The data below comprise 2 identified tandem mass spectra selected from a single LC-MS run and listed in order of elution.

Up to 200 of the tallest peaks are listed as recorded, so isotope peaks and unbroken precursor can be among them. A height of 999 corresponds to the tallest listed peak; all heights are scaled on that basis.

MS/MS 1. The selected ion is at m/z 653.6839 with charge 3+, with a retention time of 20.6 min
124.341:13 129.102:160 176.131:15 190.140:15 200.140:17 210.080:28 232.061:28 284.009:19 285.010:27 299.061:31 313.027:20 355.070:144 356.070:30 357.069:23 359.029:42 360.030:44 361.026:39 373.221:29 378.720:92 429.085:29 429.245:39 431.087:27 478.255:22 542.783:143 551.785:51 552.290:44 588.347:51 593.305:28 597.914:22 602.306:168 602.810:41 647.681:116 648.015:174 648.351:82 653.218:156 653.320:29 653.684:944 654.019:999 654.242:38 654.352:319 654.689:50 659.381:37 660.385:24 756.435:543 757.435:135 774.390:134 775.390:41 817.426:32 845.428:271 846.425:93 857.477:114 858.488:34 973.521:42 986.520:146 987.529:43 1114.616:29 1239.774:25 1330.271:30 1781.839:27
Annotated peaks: 200.140 internal-AK, 373.221 y3, 378.720 y7 2+, 429.245 y8 2+, 478.255 b9-H2O 2+, 542.783 b10-H2O 2+, 551.785 b10 2+, 552.290 b10 2+ isotope, 588.347 y5, 593.305 b11-H2O 2+, 602.306 b11 2+, 602.810 b11 2+ isotope, 647.681 prec-H2O 3+, 648.015 prec-NH3 3+, 648.351 prec-NH3 3+ isotope, 653.684 prec 3+, 654.019 prec 3+ isotope, 654.352 prec 3+ 2nd isotope, 654.689 prec 3+ 3rd isotope, 659.381 y6, 660.385 y6 isotope, 756.435 y7, 757.435 y7 isotope, 774.390 b7, 775.390 b7 isotope, 817.426 a8, 845.428 b8, 846.425 b8 isotope, 857.477 y8, 858.488 y8 isotope, 973.521 b9, 986.520 y9, 987.529 y9 isotope, 1114.616 y10
Best match: FREQAAAAKETPASKPTR (strong)
Formula: C84H139N27O27; Calculated mass: 1958.0334 Da; Share of listed intensity explained: 83%; Bonds covered: 8 of 17; Organism: Homo sapiens

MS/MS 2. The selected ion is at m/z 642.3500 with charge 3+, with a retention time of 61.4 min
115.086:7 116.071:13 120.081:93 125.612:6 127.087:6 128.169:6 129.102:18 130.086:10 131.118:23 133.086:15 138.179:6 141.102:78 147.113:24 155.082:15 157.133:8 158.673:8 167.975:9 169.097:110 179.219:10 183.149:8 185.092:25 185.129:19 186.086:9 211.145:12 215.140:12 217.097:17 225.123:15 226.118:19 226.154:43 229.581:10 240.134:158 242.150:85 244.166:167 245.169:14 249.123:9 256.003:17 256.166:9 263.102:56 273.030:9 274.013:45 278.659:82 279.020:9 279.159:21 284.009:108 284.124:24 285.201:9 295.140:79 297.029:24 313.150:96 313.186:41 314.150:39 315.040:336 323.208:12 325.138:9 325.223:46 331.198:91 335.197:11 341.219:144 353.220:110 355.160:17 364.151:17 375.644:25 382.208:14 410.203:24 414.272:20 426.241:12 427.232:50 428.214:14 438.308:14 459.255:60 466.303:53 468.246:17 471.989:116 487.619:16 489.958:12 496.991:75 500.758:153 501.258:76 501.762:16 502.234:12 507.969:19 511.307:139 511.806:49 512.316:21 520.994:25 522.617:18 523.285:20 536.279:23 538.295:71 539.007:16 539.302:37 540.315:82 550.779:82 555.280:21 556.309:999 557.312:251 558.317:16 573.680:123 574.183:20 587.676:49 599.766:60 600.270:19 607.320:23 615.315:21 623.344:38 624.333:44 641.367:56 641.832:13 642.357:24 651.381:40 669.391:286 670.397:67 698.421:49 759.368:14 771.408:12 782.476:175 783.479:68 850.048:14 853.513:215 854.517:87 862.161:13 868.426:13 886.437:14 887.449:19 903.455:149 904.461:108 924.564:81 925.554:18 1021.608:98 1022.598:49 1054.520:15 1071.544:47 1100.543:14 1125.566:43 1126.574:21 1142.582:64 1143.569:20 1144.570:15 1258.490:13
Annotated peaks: 120.081 F immonium, 127.087 internal-PG-CO, 129.102 y1-H2O, 130.086 y1-NH3, 141.102 internal-PA-CO, 147.113 y1, 155.082 internal-PG, 157.133 internal-AL-CO, 169.097 internal-PA, 183.149 internal-LP-CO, 185.092 internal-SP, 185.129 internal-AL, 186.086 internal-AN, 211.145 internal-LP, 215.140 internal-LT, 225.123 b2-NH3, 226.118 internal-PGA, 226.154 y2-H2O, 240.134 internal-PAA, 242.150 b2, 244.166 y2, 245.169 y2 isotope, 249.123 internal-TF, 256.166 internal-AAL, 263.102 internal-FD, 278.659 y6 2+, 279.159 y6 2+ isotope, 284.124 internal-DPA, 313.150 internal-PGAS, 313.186 b3, 314.150 internal-PGAS isotope, 331.198 y3, 335.197 y7 2+, 353.220 internal-PAAL, 355.160 internal-DPAA, 364.151 internal-TFD, 410.203 b4-NH3, 427.232 b4, 459.255 y5, 466.303 internal-PAALL, 511.307 y11 2+, 511.806 y11 2+ isotope, 512.316 a5, 523.285 b5-NH3, 538.295 y6-H2O, 539.302 y6-H2O isotope, 540.315 b5, 556.309 y6, 557.312 y6 isotope, 558.317 y6 2nd isotope, 623.344 b6-H2O, 624.333 b6-NH3, 651.381 y7-H2O, 669.391 y7, 670.397 y7 isotope, 771.408 b7-NH3, 782.476 y8, 783.479 y8 isotope, 853.513 y9, 854.517 y9 isotope, 886.437 b8-NH3, 903.455 b8, 904.461 b8 isotope, 1021.608 y11, 1054.520 b10-NH3, 1071.544 b10, 1125.566 b11-NH3, 1126.574 b11-NH3 isotope, 1142.582 b11
Best match: LQANLTFDPAALLPGASPK via the M+1 peak (strong); else LQAN(+0.98)LTFDPAALLPGASPK (very weak)
A deamidated peptide is hard to tell from a heavier isotope of the unmodified one.
Formula: C88H142N22O26; Calculated mass: 1923.0466 Da; Share of listed intensity explained: 67%; Bonds covered: 13 of 18; Organism: Homo sapiens

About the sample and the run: The analysed material came from Homo sapiens. The peptides result from digestion with trypsin. The peptide ions were fragmented by HCD.